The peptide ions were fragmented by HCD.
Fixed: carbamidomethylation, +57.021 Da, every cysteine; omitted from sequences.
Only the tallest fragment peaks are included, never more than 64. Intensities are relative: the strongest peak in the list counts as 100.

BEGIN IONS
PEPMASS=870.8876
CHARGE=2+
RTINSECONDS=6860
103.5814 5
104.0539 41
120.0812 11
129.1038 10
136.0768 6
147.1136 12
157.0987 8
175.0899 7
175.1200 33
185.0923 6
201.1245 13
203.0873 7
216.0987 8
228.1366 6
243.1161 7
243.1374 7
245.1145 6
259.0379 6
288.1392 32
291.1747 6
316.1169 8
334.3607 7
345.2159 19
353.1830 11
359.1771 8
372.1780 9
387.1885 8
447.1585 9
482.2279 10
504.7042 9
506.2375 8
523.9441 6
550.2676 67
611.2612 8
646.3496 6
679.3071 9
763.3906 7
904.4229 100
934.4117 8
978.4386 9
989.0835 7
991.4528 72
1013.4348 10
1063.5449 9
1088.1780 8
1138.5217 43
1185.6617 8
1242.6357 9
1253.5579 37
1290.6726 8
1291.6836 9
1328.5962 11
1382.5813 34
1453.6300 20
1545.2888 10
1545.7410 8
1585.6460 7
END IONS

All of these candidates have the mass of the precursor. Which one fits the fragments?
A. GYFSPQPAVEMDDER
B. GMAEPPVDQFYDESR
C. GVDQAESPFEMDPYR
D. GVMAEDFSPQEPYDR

Answer: D
Matched fragment ions of the b and y series: 1 for A, 1 for B, 3 for C and 13 for D.

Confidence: 0.99
Fragment annotation:
* 904.42 = y7
* 991.45 = y8
* 550.27 = y4
* 1138.52 = y9
* 104.05 = Imm-M
* 1253.56 = y10
* 1382.58 = y11
* 175.12 = y1
* 288.14 = b3
* 1453.63 = y12
* 120.08 = Imm-F
* 129.10 = a2
* 447.16 = internal MAED
* 679.31 = y5
* 934.41 = b9
* 316.12 = internal AED
* 157.10 = b2
* 359.18 = b4
* 203.09 = internal MA
* 175.09 = internal MA-CO
* 185.09 = internal SP
* 136.08 = Imm-Y